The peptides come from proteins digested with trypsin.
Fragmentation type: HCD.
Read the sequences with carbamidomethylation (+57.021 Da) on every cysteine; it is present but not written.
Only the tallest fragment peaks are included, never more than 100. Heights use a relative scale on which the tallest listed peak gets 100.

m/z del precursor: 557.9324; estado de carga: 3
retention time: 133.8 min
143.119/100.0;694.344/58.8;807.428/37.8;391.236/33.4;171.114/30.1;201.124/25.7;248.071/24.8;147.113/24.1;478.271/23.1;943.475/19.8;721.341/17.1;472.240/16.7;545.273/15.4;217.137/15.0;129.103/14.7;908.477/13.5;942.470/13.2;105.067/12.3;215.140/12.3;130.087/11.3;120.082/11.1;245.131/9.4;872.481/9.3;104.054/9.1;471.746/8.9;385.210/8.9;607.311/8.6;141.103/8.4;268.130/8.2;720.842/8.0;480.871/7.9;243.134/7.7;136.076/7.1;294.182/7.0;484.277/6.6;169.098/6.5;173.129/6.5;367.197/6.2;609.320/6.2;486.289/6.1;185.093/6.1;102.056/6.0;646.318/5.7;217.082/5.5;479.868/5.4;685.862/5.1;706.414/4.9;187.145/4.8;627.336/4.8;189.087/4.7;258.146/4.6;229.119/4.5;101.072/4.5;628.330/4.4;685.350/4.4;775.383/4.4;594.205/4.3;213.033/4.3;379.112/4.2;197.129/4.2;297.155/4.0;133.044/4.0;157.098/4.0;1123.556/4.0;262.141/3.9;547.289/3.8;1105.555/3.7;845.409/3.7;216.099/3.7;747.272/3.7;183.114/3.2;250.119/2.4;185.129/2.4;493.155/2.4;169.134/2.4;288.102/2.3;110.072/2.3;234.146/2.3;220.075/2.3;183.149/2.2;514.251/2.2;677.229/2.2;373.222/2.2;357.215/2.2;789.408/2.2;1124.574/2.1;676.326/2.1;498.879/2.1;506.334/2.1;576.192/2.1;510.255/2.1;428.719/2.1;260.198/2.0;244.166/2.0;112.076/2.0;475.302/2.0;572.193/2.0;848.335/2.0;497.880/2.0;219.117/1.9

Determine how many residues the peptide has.
Residue count: 15.

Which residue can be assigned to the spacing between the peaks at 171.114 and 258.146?
Gap 87.032: serine (S), residue mass 87.032.

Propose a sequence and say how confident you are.
GISCMNTTLSESPFK [99%]

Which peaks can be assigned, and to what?
a2: 143.12
y6: 694.34
y7: 807.43
y3: 391.24
b2: 171.11
int(IS): 201.12
int(SC): 248.07
y1: 147.11
y4: 478.27
y1-18: 129.10
y8: 908.48
int(TL): 215.14
y1-17: 130.09
immonium F: 120.08
int(PF): 245.13
immonium M: 104.05
y5: 607.31
y2: 294.18
int(IS-28): 173.13
int(SP): 185.09
immonium E: 102.06
int(SE): 217.08
int(TL-28): 187.15
int(SE-28): 189.09
b3: 258.15
int(SCM): 379.11
int(TL-18): 197.13
immonium C(cam): 133.04
int(SP-28): 157.10
y10-18: 1105.56
int(NT): 216.10
int(IS-18): 183.11
int(SCMN): 493.16
int(SC-28): 220.08
y3-18: 373.22
y6-18: 676.33
b8-17: 848.34

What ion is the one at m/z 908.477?
That peak, m/z 908.477, is y8: the last 8 residues (TLSESPFK), charge 1+.

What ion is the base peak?
m/z 143.119 is a2: the first 2 residues (GI), charge 1+, minus CO.

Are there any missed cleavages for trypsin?
It has none.

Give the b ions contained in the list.
b2 and b3.